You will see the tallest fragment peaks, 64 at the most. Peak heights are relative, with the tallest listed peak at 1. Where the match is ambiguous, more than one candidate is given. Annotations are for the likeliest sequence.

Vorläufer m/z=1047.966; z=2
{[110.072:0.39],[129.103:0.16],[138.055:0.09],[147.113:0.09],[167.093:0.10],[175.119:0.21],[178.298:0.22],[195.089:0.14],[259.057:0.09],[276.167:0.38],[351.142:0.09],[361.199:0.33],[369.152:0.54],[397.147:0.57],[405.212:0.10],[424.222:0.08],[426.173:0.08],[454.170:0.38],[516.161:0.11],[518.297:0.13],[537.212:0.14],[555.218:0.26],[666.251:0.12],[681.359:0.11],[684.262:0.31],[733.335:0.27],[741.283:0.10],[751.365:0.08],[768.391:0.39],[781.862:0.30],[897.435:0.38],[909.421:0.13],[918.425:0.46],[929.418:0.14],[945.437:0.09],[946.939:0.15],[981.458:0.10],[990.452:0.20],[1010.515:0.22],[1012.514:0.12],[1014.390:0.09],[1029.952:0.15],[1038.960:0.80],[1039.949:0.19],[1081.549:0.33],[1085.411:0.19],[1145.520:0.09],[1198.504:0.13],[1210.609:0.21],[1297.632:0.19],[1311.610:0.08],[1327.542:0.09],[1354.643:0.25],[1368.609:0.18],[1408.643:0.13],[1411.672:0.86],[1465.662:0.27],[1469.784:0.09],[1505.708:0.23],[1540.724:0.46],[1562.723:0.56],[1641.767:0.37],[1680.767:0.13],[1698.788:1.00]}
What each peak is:
H immonium: 110.07
internal-GH-CO: 167.09
y1: 175.12
internal-GH: 195.09
y2: 276.17
a4: 369.15
b4: 397.15
y3: 405.21
a5: 426.17
b5: 454.17
y4: 518.30
b6-H2O: 537.21
b6: 555.22
b7-H2O: 666.25
y5: 681.36
b7: 684.26
b8: 741.28
y6-NH3: 751.37
y6: 768.39
y7: 897.44
y17-H2O²⁺: 909.42
y17²⁺: 918.43
y18²⁺: 946.94
y19-H2O²⁺: 981.46
y19²⁺: 990.45
y8: 1010.52
b11: 1014.39
prec-H2O²⁺: 1038.96
y9: 1081.55
b12: 1085.41
b13: 1198.50
y10: 1210.61
y11: 1297.63
b14: 1327.54
y12: 1354.64
y13: 1411.67
y14: 1540.72
y15: 1641.77
y16-H2O: 1680.77
y16: 1698.79
Likeliest peptide: DSGHGTEGGSEAIESYLETR
Conf.: almost certain, 99%
Elemental formula: C85H131N25O37 | Bond coverage: 19 of 19 | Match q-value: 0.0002 | Measured neutral mass: 2093.917 Da

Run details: The protease used was trypsin. The spectra come from Orbitrap Fusion Lumos, and fragmentation was by HCD.